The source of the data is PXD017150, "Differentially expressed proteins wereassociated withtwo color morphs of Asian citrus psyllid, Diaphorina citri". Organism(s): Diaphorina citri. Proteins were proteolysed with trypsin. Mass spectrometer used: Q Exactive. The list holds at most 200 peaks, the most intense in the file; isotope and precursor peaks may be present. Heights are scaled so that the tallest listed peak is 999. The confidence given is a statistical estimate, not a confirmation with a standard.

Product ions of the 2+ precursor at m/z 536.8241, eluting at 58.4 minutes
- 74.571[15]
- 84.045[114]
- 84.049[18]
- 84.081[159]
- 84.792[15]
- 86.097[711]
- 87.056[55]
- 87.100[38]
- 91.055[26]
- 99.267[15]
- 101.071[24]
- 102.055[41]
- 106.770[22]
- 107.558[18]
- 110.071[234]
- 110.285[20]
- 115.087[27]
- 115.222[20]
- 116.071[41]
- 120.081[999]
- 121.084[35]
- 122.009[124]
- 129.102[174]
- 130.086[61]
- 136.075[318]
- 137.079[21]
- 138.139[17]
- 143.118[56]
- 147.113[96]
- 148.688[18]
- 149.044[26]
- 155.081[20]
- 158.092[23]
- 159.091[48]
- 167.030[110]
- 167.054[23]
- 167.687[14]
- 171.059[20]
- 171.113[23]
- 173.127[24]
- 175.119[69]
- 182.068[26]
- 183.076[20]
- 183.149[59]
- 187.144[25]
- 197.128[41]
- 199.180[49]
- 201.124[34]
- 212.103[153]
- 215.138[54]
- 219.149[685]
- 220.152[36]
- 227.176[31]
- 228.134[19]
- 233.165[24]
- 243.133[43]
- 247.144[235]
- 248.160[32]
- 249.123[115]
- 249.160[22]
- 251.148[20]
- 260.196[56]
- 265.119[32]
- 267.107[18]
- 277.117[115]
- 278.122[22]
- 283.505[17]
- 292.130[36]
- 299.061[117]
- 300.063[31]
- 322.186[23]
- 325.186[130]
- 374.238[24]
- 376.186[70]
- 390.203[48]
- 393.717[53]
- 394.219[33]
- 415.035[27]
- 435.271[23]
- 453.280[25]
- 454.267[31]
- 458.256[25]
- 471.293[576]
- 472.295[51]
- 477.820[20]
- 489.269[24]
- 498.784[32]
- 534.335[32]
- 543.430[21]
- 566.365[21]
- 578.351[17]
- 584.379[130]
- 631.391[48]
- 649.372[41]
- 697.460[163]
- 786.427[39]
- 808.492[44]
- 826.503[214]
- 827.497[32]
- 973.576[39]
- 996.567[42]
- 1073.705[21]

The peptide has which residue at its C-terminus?
Lysine, symbol K.

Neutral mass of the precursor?
1071.634 Da, i.e. (m/z − 1.00728) × 2.

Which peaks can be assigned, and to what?
147.113 [y1+]; 260.196 [y2+]; 374.238 [y3+]; 471.293 [y4+]; 584.379 [y5+]; 697.460 [y6+]; 826.503 [y7+]; 973.576 [y8+]; 247.144 [b2+]; 376.186 [b3+]; 489.269 [b4+]; 129.102 [y1-H2O+]; 130.086 [y1-NH3+]; 453.280 [y4-H2O+]; 454.267 [y4-NH3+]; 808.492 [y7-H2O+]; 219.149 [a2+]; 199.180 [internal LL-CO]; 212.103 [internal PN]; 215.138 [internal EL-CO]; 227.176 [internal LL]; 228.134 [internal NL]; 243.133 [internal EL]; 249.123 [internal FE-CO]; 277.117 [internal FE]; 325.186 [internal LPN]; 390.203 [internal FEL]; 84.045 [immonium E-H2O]; 84.081 [immonium K-NH3]; 86.097 [immonium L/I]; 87.056 [immonium N]; 102.055 [immonium E]; 120.081 [immonium F]; 87.100 [immonium L/I isotope]; 121.084 [immonium F isotope]; 220.152 [a2+ isotope]; 278.122 [internal FE isotope]; 472.295 [y4+ isotope]

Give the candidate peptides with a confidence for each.
#1 VFELLPNLK, 0.99

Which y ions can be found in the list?
y1, y2, y3, y4, y5, y6, y7 and y8.

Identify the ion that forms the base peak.
m/z 120.081 is immonium F: the immonium ion of phenylalanine.

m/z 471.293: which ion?
m/z 471.293 is due to y4+, that is, the last 4 residues (PNLK), charge 1+.

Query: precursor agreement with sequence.
The deviation from the calculated m/z of 536.8237 is +0.8 ppm.